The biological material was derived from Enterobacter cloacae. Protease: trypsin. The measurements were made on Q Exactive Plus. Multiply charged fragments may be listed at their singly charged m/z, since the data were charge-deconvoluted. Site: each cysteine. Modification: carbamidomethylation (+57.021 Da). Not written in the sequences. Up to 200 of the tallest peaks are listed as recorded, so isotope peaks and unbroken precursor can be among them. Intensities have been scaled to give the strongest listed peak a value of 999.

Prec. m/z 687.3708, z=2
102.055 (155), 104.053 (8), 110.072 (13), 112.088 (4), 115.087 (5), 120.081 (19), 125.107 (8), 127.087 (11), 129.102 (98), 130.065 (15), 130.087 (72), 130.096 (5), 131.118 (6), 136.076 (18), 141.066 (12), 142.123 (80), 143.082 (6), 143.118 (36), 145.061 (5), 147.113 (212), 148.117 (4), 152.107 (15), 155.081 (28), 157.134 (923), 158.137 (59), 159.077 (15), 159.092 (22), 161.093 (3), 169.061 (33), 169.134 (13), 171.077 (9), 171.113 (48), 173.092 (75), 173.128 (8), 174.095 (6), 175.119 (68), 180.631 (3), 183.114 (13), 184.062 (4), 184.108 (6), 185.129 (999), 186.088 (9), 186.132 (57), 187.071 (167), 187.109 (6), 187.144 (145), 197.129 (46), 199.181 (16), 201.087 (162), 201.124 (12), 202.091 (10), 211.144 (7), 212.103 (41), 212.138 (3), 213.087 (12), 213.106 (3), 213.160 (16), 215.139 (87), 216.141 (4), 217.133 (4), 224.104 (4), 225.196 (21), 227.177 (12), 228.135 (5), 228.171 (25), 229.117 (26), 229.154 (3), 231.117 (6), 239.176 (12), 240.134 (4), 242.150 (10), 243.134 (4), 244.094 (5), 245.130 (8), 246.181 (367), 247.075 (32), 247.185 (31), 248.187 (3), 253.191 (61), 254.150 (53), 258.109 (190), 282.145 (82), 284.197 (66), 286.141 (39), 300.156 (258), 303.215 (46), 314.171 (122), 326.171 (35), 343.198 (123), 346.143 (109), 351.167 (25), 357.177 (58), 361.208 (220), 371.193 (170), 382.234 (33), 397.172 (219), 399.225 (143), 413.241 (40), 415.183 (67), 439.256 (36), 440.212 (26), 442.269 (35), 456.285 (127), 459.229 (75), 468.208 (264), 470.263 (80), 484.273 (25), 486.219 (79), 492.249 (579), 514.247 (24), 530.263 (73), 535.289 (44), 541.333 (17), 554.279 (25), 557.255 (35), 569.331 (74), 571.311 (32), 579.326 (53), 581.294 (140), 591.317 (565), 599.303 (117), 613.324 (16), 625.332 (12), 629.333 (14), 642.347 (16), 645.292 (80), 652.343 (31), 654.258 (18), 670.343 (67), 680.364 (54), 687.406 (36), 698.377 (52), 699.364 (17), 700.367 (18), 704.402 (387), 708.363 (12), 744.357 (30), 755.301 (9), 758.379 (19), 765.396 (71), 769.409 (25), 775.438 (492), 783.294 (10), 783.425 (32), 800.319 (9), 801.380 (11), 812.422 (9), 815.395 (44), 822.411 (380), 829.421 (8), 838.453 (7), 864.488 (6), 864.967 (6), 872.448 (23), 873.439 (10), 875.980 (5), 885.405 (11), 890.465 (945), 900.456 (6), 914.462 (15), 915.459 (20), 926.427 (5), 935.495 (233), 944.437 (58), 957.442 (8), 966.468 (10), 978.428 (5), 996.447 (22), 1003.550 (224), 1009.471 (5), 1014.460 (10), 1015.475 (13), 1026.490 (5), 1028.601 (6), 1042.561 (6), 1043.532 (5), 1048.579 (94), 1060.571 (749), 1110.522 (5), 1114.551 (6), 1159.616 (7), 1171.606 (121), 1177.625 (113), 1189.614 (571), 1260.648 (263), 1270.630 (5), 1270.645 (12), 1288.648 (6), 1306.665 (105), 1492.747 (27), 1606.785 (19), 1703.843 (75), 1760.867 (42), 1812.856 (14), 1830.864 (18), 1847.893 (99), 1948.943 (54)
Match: LAEGLDALVMDVK
Confidence: 99%
Formula: C60H104N14O20S
Mass error: -0.1 ppm
Intensity explained: 72%
Bonds covered: 12 of 12
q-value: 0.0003
Observed mass: 1372.727 Da
Order taken from the database: none
Interpreted peaks:
ion	m/z
immonium E	102.055
immonium M	104.053
y1-18	129.102
y1-17	130.087
internal-GL-28	143.118
y1	147.113
y1 isotope	148.117
a2	157.134
a2 isotope	158.137
internal-EG-28	159.077
internal-EG-18	169.061
internal-GL	171.113
internal-AE-28	173.092
internal-AE-28 isotope	174.095
b2	185.129
b2 isotope	186.132
internal-EG	187.071
internal-AE	201.087
internal-LD-28	201.124
internal-AE isotope	202.091
internal-LV	213.160
y2-18	228.171
internal-LD	229.117
y2-17	229.154
internal-VM	231.117
y2	246.181
internal-MD	247.075
y2 isotope	247.185
y2 2nd isotope	248.187
internal-AEG	258.109
internal-EGL-18	282.145
internal-ALV	284.197
internal-GLD	286.141
internal-EGL	300.156
b3	314.171
y3-18	343.198
internal-VMD	346.143
internal-GLDA	357.177
y3	361.208
b4	371.193
internal-DALV	399.225
internal-LDAL	413.241
internal-EGLD	415.183
a5	456.285
internal-LVMD	459.229
b5	484.273
y4	492.249
a6	571.311
b6-18	581.294
y5	591.317
b6	599.303
a7	642.347
b7	670.343
y6	704.402
y7	775.438
b8	783.425
b9-18	864.488
y8-18	872.448
y8-17	873.439
y8	890.465
y9	1003.550
y10-18	1042.561
y10	1060.571
y11-18	1171.606
y11	1189.614
y12	1260.648